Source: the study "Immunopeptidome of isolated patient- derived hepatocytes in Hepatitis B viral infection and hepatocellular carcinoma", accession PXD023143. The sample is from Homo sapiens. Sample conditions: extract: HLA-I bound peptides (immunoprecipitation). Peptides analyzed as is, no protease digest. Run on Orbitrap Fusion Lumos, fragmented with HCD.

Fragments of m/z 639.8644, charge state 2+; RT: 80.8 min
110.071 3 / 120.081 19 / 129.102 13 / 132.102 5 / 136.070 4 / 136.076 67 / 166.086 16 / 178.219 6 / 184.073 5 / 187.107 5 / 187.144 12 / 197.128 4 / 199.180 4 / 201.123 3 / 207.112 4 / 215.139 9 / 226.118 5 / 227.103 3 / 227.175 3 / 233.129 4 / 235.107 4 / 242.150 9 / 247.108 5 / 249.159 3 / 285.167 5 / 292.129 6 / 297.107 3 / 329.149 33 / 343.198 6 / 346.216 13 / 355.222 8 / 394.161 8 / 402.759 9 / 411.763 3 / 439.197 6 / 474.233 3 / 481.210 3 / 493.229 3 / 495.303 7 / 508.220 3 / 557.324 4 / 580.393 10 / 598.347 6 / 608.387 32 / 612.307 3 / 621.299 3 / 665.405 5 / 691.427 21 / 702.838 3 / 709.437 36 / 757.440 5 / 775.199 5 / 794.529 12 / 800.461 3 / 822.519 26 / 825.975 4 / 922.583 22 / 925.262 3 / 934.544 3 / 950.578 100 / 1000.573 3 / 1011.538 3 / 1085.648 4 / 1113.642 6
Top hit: RQPLITLQYF (99%)
PTMs: none
Molecular formula: C61H95N15O15
Theoretical neutral mass: 1277.7132 Da
Intensity explained: 79%
Bond coverage: 7 of 9
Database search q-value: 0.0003
From protein: Vacuole membrane protein 1 (VMP1, Q96GC9)
Location: 48-57
Species: Homo sapiens
Precursor neutral mass: 1277.714 Da
Labelled peaks: 166.086 -> y1, 329.149 -> y2, 285.167 -> b2, 495.303 -> b4, 608.387 -> b5, 709.437 -> b6, 355.222 -> b6^2, 822.519 -> b7, 411.763 -> b7^2, 950.578 -> b8, 1113.642 -> b9, 557.324 -> b9^2, 439.197 -> y3-18, 691.427 -> b6-18, 346.216 -> b6-18^2, 402.759 -> b7-18^2, 580.393 -> a5, 794.529 -> a7, 922.583 -> a8, 1085.648 -> a9, 187.144 -> int(IT-28), 197.128 -> int(IT-18), 199.180 -> int(LI-28), 215.139 -> int(IT), 226.118 -> int(QP), 227.175 -> int(LI), 242.150 -> int(LQ), 292.129 -> int(QY), 343.198 -> int(TLQ), 120.081 -> imm. F, 136.076 -> imm. Y